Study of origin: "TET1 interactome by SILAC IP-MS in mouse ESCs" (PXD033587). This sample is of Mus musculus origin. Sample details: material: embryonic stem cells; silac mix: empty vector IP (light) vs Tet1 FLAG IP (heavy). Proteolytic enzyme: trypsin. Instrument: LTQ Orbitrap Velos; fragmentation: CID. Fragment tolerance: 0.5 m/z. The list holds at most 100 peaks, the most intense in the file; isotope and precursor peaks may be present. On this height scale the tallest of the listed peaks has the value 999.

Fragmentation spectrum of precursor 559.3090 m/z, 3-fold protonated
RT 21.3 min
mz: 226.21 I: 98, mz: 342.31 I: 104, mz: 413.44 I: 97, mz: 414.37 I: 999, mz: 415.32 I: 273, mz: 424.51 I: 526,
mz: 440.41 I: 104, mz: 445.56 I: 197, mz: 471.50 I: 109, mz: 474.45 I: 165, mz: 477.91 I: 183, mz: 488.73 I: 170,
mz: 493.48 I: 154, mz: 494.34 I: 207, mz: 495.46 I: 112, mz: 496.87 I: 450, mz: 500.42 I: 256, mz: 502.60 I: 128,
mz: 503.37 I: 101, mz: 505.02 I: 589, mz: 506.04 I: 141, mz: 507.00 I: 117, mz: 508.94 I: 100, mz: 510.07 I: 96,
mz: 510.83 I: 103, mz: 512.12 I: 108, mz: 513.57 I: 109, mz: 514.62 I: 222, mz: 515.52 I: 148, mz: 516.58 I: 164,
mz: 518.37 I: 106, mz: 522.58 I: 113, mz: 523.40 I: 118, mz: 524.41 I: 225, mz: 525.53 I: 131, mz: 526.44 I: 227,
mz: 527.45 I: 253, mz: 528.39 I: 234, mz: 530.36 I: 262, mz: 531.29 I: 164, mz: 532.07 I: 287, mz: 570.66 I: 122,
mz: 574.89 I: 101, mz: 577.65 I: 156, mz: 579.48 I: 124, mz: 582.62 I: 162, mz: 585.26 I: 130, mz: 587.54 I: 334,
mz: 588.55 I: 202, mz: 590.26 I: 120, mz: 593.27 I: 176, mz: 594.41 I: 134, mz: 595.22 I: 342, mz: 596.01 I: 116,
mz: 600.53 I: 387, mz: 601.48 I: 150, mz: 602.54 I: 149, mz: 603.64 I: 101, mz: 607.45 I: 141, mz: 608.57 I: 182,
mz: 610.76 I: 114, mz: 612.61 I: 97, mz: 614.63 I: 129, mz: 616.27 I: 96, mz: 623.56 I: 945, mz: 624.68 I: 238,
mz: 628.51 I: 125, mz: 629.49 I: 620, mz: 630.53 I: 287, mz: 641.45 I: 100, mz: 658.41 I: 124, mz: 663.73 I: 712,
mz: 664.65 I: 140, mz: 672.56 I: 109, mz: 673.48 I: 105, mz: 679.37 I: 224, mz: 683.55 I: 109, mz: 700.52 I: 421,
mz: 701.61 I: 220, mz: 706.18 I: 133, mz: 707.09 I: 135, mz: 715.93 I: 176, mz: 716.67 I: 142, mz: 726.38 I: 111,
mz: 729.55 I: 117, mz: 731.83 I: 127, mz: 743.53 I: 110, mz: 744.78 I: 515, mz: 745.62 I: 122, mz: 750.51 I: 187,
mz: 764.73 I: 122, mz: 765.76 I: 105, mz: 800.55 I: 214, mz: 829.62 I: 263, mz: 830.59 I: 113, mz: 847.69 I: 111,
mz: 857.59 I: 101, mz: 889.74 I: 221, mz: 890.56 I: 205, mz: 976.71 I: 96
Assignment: STGK(+57.02)GIVEFASKPAAR
P(correct): 35%
Next best: (+57.02)-STGKGIVEFASKPAAR, 20%; STGKGIVE(+57.02)FASKPAAR, 20%
Matched peaks under the best match:
414.37 y4
424.51 y8^2+
496.87 y14^3+
524.41 b10^2+ or y5-H2O
595.22 y11^2+
623.56 y12^2+
629.49 y6
630.53 y6 isotope
700.52 y7 or b7
715.93 y13^2+ or b14^2+
744.78 y14^2+
829.62 b8 or y8-H2O
976.71 y9 or b9